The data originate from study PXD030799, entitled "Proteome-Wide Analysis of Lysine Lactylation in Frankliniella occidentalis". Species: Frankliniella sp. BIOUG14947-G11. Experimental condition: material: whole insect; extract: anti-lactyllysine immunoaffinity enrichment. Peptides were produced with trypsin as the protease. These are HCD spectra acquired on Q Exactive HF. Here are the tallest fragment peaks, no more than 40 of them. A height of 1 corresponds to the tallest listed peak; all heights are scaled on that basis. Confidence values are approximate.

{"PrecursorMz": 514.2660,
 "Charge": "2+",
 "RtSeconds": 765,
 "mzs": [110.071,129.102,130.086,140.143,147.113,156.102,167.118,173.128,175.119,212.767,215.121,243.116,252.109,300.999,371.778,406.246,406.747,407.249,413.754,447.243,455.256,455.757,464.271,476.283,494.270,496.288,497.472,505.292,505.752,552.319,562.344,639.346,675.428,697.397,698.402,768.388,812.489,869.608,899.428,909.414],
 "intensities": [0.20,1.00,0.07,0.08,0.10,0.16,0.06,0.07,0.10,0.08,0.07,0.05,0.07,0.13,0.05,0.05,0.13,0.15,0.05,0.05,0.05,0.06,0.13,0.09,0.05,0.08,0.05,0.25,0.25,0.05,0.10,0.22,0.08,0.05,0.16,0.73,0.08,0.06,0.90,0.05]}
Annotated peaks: 175.119 (y1) | 476.283 (y3) | 639.346 (y4) | 768.388 (y5) | 899.428 (y6) | 243.116 (b2-NH3) | 505.752 (prec-NH3++)
What it could be:
1. KMEYK(lac)TR, good
PTMs: lactylation on K5 | Elemental formula: C44H74N12O14S | Calculated mass: 1026.5168 Da | Precursor mass error: +0.6 ppm | Bonds covered: 5 of 6 | Neutral mass: 1026.517 Da | Order taken from the database: K5-T6